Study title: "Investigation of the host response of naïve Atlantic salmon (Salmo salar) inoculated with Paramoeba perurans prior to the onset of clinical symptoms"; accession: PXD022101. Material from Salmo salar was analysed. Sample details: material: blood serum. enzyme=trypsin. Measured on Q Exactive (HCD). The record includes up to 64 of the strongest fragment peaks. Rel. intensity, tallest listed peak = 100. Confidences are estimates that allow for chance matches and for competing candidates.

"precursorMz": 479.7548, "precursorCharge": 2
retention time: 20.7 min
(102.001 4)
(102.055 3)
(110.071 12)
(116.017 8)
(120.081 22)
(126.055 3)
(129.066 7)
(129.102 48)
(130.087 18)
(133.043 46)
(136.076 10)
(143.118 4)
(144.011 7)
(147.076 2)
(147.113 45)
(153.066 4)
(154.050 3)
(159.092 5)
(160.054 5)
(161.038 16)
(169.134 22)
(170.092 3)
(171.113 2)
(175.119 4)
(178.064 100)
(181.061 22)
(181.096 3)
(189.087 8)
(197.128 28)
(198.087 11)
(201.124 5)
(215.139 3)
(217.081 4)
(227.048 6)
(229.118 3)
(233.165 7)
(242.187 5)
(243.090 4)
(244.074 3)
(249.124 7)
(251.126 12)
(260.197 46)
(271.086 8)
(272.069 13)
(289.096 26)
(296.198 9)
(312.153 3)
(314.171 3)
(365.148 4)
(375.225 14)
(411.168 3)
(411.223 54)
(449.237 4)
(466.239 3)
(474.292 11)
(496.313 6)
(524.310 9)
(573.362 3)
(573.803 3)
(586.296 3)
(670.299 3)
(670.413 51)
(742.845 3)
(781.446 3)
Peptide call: C(cam)QPVVDIK
Conf.: confident, 99%
PTMs: carbamidomethylation on C1
Elemental formula: C41H71N11O13S
Error: -0.3 ppm
Matched intensity: 50%
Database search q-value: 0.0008
Protein match: Fish-egg lectin isoform X1 (fel, A0ABM3F1X3)
Residues: 22-29
Organism: Salmo salar
Measured neutral mass: 957.495 Da
Termini: one end was not made by the enzyme
Fragment matches: 147.11 -> y1, 260.20 -> y2, 375.23 -> y3, 474.29 -> y4, 573.36 -> y5, 670.41 -> y6, 289.10 -> b2, 129.10 -> y1-H2O, 130.09 -> y1-NH3, 242.19 -> y2-H2O, 781.45 -> y7-NH3, 271.09 -> b2-H2O, 272.07 -> b2-NH3, 133.04 -> a1, 296.20 -> int(PVV), 314.17 -> int(VVD), 411.22 -> int(PVVD), 524.31 -> int(PVVDI)